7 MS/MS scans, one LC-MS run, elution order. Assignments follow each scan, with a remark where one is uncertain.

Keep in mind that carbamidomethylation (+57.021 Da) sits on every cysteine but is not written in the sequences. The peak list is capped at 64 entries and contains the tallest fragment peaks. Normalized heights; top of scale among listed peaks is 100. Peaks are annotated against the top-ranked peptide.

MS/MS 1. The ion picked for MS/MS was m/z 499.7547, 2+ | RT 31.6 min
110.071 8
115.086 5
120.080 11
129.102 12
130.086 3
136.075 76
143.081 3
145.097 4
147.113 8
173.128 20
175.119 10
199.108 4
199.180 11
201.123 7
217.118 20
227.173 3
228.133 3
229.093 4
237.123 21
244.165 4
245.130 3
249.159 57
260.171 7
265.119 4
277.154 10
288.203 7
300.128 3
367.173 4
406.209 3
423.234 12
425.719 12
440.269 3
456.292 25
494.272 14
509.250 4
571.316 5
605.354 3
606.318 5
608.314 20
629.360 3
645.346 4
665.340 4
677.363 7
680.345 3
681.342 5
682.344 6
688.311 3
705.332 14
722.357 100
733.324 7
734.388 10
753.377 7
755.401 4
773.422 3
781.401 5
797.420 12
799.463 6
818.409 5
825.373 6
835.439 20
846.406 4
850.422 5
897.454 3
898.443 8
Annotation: 260.171 [y2]; 423.234 [y3]; 494.272 [y4]; 608.314 [y5]; 722.357 [y6]; 835.439 [y7]; 277.154 [b2]; 406.209 [y3-NH3]; 705.332 [y6-NH3]; 818.409 [y7-NH3]; 249.159 [a2]; 228.133 [LN internal]; 229.093 [NN internal]; 300.128 [NNA internal]; 136.075 [Y immonium]
Proposed sequence: YLNNAYAR(me)
Match confidence: 50%

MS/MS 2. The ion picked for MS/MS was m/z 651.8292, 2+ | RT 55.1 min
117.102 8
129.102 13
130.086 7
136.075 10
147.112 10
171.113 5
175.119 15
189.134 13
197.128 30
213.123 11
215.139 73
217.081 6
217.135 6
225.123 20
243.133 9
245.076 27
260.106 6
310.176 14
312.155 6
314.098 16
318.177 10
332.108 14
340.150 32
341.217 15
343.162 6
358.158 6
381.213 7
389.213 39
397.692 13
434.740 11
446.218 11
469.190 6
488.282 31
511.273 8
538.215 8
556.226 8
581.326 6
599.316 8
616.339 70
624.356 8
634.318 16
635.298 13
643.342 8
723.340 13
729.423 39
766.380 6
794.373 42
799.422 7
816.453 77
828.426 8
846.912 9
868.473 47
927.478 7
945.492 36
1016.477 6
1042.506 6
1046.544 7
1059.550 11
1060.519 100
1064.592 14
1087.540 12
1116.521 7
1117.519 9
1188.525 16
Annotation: 175.119 [y1]; 318.177 [y2]; 389.213 [y3]; 488.282 [y4]; 616.339 [y5]; 729.423 [y6]; 816.453 [y7]; 945.492 [y8]; 1060.519 [y9]; 243.133 [b2]; 358.158 [b3]; 599.316 [y5-NH3]; 799.422 [y7-NH3]; 927.478 [y8-H2O]; 1042.506 [y9-H2O]; 225.123 [b2-H2O]; 340.150 [b3-H2O]; 469.190 [b4-H2O]; 556.226 [b5-H2O]; 215.139 [a2]; 171.113 [VA internal]; 217.081 [ES internal]; 245.076 [DE internal]; 314.098 [DES-H2O internal]; 332.108 [DES internal]; 341.217 [LQV internal]
Proposed sequence: ELDESLQVAE(me)R
Match confidence: 65%
Competing matches: ELDESLQVAER(me) 25%

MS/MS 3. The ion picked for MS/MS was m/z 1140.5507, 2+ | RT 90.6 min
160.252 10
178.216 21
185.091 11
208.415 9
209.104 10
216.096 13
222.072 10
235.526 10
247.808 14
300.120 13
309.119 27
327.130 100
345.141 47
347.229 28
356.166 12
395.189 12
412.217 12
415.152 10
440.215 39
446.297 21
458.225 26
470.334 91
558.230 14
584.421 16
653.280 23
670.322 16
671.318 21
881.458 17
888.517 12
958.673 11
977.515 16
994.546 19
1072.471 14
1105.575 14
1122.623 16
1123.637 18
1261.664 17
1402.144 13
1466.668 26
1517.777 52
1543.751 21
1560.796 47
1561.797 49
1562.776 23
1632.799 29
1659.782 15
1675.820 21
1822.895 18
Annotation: 347.229 [y3]; 446.297 [y4]; 1261.664 [y11]; 1560.796 [y14]; 1675.820 [y15]; 1822.895 [y16]; 345.141 [b3]; 458.225 [b4]; 1543.751 [y14-NH3]; 327.130 [b3-H2O]; 440.215 [b4-H2O]; 300.120 [DPS internal]; 1561.797 [y14 13C]
Proposed sequence: ESQLFDPSDLQDTSNR(cit)VTVK
Match confidence: 90%

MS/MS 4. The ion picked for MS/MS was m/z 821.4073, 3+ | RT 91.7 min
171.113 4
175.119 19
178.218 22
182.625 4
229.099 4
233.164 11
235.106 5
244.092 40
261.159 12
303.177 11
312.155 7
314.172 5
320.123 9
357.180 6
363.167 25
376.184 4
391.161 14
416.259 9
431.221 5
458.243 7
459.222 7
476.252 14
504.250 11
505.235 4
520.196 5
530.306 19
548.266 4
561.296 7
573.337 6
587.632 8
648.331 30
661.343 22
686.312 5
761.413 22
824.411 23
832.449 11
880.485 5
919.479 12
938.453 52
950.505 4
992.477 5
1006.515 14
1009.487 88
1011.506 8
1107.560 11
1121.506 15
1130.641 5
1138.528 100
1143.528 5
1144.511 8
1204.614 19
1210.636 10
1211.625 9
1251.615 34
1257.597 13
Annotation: 175.119 [y1]; 561.296 [y5]; 648.331 [y6]; 761.413 [y7]; 832.449 [y8]; 919.479 [y9]; 1006.515 [y10]; 1107.560 [y11]; 1204.614 [y12]; 1143.528 [b9]
Proposed sequence: MDPIYHTRELPTSSAISSALDR with an M+2 precursor
Match confidence: 90%

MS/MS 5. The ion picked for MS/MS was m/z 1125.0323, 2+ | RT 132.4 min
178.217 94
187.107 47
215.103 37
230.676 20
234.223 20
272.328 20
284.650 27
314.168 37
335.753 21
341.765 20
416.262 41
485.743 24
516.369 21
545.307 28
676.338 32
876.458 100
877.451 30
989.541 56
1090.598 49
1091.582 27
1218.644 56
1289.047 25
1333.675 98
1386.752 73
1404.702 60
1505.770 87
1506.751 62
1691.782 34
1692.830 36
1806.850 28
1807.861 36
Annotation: 416.262 [y3]; 545.307 [y4]; 676.338 [y5]; 876.458 [y7]; 989.541 [y8]; 1090.598 [y9]; 1218.644 [y10]; 1333.675 [y11]; 1404.702 [y12]; 1505.770 [y13]; 1806.850 [y16]; 215.103 [b2]; 314.168 [b3]; 187.107 [a2]; 1807.861 [y16 13C]
Proposed sequence: DVVEN(deam)GETADQTLSLMEQLR
Match confidence: 40%

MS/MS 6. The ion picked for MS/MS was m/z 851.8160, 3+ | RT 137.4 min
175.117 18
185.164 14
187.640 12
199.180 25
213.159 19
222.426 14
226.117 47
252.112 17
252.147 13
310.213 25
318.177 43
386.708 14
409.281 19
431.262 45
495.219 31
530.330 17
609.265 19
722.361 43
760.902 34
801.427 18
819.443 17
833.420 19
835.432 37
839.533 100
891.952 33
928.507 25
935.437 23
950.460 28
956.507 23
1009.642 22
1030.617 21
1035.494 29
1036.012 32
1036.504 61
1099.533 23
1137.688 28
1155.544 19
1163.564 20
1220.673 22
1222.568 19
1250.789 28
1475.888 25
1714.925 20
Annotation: 318.177 [y3]; 431.262 [y4]; 530.330 [y5]; 839.533 [y8]; 1009.642 [y10]; 1137.688 [y11]; 1250.789 [y12]; 1475.888 [y14]; 495.219 [b4]; 609.265 [b5]; 835.432 [b7]; 950.460 [b8]; 801.427 [b14^2]; 1714.925 [b15]; 185.164 [VL-CO internal]; 213.159 [VL internal]; 226.117 [PQ internal]; 252.112 [HN internal]; 310.213 [IPV internal]; 409.281 [PVLV internal]
Proposed sequence: N(deam)ELHNLLDKPQLQGIPVLVLGNK
Match confidence: 70%
Competing matches: NELHN(deam)LLDKPQLQGIPVLVLGNK 25%

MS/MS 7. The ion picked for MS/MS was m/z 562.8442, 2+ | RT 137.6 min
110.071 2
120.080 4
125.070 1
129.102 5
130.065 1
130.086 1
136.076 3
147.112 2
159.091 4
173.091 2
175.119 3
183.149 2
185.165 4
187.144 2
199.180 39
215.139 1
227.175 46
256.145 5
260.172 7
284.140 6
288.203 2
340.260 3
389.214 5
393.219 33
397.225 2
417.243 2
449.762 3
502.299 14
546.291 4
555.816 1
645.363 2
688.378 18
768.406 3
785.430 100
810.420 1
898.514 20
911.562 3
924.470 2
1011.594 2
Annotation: 175.119 [y1]; 389.214 [y3]; 502.299 [y4]; 688.378 [y5]; 785.430 [y6]; 393.219 [y6^2]; 898.514 [y7]; 449.762 [y7^2]; 1011.594 [y8]; 227.175 [b2]; 340.260 [b3]; 768.406 [y6-NH3]; 199.180 [a2]; 256.145 [PW-CO internal]; 284.140 [PW internal]; 397.225 [LPW internal]; 159.091 [W immonium]
Proposed sequence: LLLPWLE(me)AR
Match confidence: 45%
Competing matches: LLLPWLEAR(me) 30%

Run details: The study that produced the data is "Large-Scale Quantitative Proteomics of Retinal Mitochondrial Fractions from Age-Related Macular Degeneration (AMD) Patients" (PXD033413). In terms of species, the sample is from Homo sapiens. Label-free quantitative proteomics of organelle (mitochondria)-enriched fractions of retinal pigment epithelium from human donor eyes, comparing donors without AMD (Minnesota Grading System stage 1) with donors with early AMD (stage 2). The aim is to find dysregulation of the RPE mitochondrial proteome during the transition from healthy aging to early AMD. The sample: material: retinal pigment epithelium, organelle-enriched fraction; clinical group: early AMD (Minnesota Grading System stage 2). The peptides result from digestion with trypsin. Spectra from Orbitrap Fusion Lumos.